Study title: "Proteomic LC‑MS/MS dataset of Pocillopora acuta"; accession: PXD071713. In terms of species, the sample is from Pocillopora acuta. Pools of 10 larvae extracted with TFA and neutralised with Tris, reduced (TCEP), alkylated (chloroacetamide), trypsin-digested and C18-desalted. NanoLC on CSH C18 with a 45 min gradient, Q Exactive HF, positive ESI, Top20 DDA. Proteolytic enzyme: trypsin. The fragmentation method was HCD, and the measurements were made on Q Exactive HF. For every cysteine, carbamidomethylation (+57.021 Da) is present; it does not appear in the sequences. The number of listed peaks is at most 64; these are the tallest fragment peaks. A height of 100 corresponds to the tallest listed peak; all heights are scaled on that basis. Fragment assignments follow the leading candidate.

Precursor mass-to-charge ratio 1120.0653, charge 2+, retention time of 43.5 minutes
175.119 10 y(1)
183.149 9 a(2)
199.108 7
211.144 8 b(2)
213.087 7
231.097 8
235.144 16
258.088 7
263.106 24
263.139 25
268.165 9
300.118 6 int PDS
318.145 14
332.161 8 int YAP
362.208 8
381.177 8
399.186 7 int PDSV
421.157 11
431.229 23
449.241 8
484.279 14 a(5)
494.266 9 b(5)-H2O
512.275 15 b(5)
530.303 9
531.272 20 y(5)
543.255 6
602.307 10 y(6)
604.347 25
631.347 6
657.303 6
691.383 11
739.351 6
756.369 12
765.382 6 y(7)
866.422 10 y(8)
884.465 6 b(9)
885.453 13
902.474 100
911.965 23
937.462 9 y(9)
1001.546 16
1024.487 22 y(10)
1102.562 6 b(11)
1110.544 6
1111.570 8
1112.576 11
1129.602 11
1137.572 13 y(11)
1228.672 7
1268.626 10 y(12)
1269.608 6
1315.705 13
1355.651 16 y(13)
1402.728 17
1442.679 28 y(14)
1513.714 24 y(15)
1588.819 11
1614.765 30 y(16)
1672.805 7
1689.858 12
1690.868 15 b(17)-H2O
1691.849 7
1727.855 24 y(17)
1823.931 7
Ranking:
  LPDSVLTASSMLSATYAPGMAR (confidence 45%)
  IPDSVLTASSMLSATYAPGMAR (confidence 45%)
The I/L forms fit the peaks equally well.